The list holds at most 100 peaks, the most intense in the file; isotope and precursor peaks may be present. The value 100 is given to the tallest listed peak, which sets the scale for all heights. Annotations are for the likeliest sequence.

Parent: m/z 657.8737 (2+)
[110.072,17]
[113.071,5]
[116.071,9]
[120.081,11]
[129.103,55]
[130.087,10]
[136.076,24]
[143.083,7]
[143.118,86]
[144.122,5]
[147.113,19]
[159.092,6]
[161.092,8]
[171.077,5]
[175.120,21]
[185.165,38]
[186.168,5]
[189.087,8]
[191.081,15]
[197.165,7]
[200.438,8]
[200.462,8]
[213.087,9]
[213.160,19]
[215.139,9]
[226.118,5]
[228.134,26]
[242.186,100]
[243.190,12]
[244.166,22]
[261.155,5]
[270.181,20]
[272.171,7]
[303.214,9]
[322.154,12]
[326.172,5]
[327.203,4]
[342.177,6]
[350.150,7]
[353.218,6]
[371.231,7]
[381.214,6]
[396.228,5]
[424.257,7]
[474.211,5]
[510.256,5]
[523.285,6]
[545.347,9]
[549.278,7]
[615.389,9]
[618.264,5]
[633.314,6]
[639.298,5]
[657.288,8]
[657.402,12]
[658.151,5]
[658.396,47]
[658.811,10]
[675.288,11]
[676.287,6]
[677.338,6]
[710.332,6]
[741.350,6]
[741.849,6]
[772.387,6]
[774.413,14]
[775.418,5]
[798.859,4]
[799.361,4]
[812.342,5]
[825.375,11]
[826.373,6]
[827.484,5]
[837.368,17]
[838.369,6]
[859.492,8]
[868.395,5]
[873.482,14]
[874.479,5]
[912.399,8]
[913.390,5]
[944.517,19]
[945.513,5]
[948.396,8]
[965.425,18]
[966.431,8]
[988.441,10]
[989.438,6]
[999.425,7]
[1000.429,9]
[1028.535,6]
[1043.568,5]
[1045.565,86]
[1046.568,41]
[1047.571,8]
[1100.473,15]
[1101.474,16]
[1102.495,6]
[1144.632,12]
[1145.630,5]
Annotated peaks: {"175.120": "y1 +R", "303.214": "y2 +K", "545.347": "y4 +IE", "774.413": "y6 +ND", "873.482": "y7 +V", "944.517": "y8 +A", "1045.565": "y9 +T", "523.285": "y9 2+", "1144.632": "y10 +V", "270.181": "b2 +(+57.02)-LV", "371.231": "b3 +T", "1028.535": "y9-NH3", "353.218": "b3-H2O", "424.257": "b4-H2O", "143.118": "a1", "242.186": "a2", "144.122": "a1 M+1", "243.190": "a2 M+1", "775.418": "y6 M+1", "874.479": "y7 M+1", "945.513": "y8 M+1", "1046.568": "y9 M+1", "1047.571": "y9 M+2", "1145.630": "y10 M+1"}
Proposed peptide: (+57.02)-LVTAVNDIEKR (confidence 0.75)
Measured neutral mass: 1313.733 Da

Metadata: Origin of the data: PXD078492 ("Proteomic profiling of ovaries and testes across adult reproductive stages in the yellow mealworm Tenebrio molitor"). The analysed material came from Tenebrio molitor. Conditions of this sample: material: ovary; time: 1 days post-eclosion. Digest: trypsin. Data were collected with HCD fragmentation on Q Exactive HF.